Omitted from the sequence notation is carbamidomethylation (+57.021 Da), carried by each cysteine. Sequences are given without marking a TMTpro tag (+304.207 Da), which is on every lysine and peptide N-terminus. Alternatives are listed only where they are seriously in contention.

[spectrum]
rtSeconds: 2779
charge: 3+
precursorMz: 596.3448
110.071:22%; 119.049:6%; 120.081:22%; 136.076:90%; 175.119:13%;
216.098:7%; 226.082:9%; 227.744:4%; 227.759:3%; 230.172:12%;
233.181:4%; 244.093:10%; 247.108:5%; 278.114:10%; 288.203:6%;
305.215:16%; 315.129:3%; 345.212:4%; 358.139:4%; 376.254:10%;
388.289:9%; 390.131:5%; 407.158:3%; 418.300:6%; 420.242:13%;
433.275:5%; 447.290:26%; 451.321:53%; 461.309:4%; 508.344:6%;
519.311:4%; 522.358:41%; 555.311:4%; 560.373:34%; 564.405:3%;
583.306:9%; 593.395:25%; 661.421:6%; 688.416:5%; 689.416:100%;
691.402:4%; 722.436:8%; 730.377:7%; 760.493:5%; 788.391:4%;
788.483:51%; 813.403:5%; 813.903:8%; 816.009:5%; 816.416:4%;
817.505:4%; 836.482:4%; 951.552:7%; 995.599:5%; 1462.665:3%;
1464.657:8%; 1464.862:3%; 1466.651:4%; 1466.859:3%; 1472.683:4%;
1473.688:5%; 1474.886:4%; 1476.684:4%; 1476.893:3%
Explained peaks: y1 +K (451.321) | y2 +A (522.358) | y3 +A (593.395) | y4 +E (722.436) | y5 +N (836.482) | b1 +A (376.254) | b2 +A (447.290) | b3 +I (560.373) | b4 +E (689.416) | b5 +V (788.483) | b6 +Y (951.552) | a4 (661.421) | a5 (760.493) | int NE-CO (216.098) | int NE-H2O (226.082) | int NE (244.093) | int YN (278.114) | int NEA (315.129) | int YNE (407.158) | immonium Y (136.076) | tag ion (305.215)
Call: AAIEVYNEAAK
Chance of being right: 0.99
Lower-ranked matches: none
Chemical formula: C68[13C]14H133N15[15N]4O24 | Precursor mass error: +0.2 ppm | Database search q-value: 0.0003 | Source protein: BBSome complex member BBS4 (BBS4, Q96RK4) | Position in protein: 119-129 | Species: Homo sapiens | Precursor neutral mass: 1786.013 Da

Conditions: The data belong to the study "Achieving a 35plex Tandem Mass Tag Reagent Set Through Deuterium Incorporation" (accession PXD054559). The sample was sourced from Homo sapiens. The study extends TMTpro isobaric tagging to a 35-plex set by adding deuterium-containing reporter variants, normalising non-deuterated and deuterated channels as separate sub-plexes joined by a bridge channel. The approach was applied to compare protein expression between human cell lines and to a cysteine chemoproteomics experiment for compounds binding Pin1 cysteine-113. Sample details: material: cells. The enzyme used for digestion was trypsin. Fragmentation type: HCD.